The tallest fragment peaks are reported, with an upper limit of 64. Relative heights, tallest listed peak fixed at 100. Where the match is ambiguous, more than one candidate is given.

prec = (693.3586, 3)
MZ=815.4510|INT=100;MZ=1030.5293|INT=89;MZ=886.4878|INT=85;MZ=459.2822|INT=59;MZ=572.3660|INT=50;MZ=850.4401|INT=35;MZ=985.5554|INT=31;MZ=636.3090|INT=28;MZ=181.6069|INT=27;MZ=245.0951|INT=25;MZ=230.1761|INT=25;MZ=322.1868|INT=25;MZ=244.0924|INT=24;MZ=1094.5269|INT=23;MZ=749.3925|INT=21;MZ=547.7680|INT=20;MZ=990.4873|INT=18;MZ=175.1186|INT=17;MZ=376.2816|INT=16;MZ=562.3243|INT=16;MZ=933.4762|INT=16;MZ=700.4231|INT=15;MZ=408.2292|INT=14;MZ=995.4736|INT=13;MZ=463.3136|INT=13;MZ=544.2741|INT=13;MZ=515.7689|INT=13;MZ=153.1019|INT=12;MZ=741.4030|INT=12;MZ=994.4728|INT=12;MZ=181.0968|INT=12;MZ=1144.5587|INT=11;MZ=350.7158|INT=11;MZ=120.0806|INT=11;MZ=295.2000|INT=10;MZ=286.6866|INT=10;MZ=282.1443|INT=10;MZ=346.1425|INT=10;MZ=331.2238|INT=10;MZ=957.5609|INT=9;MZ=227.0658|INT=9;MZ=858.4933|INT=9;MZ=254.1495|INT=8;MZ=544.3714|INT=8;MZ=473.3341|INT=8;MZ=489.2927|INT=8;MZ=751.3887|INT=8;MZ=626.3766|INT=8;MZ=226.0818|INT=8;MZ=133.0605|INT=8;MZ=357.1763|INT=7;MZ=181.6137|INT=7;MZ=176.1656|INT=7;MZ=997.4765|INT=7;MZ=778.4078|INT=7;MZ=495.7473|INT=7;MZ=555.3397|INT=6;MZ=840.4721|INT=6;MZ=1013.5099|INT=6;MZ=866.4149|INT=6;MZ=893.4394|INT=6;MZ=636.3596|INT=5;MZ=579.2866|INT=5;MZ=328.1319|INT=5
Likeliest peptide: (+229.16)-SATFDDQMLVDYSK(+229.16)
P(correct): 90%
Alternative assignments: nothing close
Modifications: a TMT 6/10/11-plex tag on the N-terminus and a TMT 6/10/11-plex tag on K14
Chemical formula: C86[13C]8H146N18[15N]2O30S
Calculated monoisotopic mass: 2077.0444 Da
Backbone bonds with an ion: 10 of 13
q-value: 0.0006
Protein's organism: Escherichia coli
Observed mass: 2077.054 Da
Peptide ends: one end was not made by the enzyme
Residues whose order the peaks leave open: S1-T3, M8-L9
Labelled peaks:
120.0806 imm. F
376.2816 y1
463.3136 y2
489.2927 b3
626.3766 y3
636.3596 b4
741.4030 y4
751.3887 b5
840.4721 y5
866.4149 b6
994.4728 b7
995.4736 b7 M+1

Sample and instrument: Species: Escherichia coli. Experimental condition: strain: DH5-alpha; material: cell lysate digest; medium: LB broth. Proteins were proteolysed with trypsin. Precursors were fragmented using HCD; instrument: Orbitrap Fusion.